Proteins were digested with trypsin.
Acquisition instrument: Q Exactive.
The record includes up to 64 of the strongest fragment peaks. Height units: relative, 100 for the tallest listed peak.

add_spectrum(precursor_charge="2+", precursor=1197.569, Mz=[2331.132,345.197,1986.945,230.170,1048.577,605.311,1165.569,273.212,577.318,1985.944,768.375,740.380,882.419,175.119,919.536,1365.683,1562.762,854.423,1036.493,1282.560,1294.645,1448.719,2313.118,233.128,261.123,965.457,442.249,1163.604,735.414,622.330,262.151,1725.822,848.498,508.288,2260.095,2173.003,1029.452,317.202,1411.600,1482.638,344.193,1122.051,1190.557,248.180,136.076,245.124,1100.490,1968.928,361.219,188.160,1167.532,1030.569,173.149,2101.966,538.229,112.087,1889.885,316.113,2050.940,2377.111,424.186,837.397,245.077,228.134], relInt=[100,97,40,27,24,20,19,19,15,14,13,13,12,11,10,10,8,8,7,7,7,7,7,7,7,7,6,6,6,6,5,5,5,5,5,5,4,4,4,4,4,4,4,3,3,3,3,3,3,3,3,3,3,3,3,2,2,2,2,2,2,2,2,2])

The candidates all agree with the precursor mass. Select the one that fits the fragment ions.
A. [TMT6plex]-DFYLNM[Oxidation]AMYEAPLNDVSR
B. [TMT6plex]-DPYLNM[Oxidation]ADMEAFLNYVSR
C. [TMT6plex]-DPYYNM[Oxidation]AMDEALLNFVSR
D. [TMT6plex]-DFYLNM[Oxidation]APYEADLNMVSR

C, peptide [TMT6plex]-DPYYNM[Oxidation]AMDEALLNFVSR.

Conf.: almost certain, 99%
Fragment matches:
| m/z | ion |
|---|---|
| 175.12 | y1 |
| 262.15 | y2 |
| 361.22 | y3 |
| 508.29 | y4 |
| 622.33 | y5 |
| 735.41 | y6 |
| 848.50 | y7 |
| 919.54 | y8 |
| 1048.58 | y9 |
| 1163.60 | y10 |
| 1294.65 | y11 |
| 1365.68 | y12 |
| 345.20 | b1 |
| 442.25 | b2 |
| 605.31 | b3 |
| 768.38 | b4 |
| 882.42 | b5 |
| 1029.45 | b6 |
| 1100.49 | b7 |
| 245.12 | y2-17 |
| 344.19 | y3-17 |
| 1030.57 | y9-18 |
| 1448.72 | y13-64 |
| 1562.76 | y14-64 |
| 1725.82 | y15-64 |
| 1985.94 | y17-64 |
| 965.46 | b6-64 |
| 1036.49 | b7-64 |
| 1167.53 | b8-64 |
| 1282.56 | b9-64 |
| 1411.60 | b10-64 |
| 1482.64 | b11-64 |
| 317.20 | a1 |
| 577.32 | a3 |
| 740.38 | a4 |
| 854.42 | a5 |
| 1165.57 | precursor-64^2 |
| 228.13 | internal LN |
| 233.13 | internal PY-28 |
| 245.08 | internal DE |
| 261.12 | internal PY |
| 316.11 | internal DEA |
| 424.19 | internal PYY |
| 538.23 | internal PYYN |
| 112.09 | imm(R-17) |
| 136.08 | imm(Y) |
| 230.17 | whole tag |